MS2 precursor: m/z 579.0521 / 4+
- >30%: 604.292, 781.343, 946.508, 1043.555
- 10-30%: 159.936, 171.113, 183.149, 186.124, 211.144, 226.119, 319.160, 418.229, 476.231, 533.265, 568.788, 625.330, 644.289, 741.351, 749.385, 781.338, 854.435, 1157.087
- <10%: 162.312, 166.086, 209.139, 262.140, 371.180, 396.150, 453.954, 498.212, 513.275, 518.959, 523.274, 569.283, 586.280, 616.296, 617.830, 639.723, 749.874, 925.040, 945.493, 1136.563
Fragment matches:
mz,ion
262.140,y2
319.160,y3
418.229,y4
604.292,y6
741.351,y7
371.180,y7^2
854.435,y8
1136.563,y11
568.788,y11^2
625.330,y12^2
186.124,b1
644.289,b5
781.343,b6
476.231,b8^2
617.830,b11^2
586.280,y6-18
498.212,b4-17
616.296,a5
1157.087,precursor^2
171.113,int LG
226.119,int PQ
396.150,int EEH
Peptide: (cam)-KAEEEHLGILGPQLHADVGDK, likely; alternatively K(cam)AEEEHLGILGPQLHADVGDK, long shot
Measured neutral mass: 2312.179 Da

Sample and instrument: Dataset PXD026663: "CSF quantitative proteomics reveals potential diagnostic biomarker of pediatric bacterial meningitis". Sample: Homo sapiens. Protease: trypsin. Mass spectrometer used: Q Exactive. Fragment peaks have been charge-reduced to 1+ wherever their charge could be determined.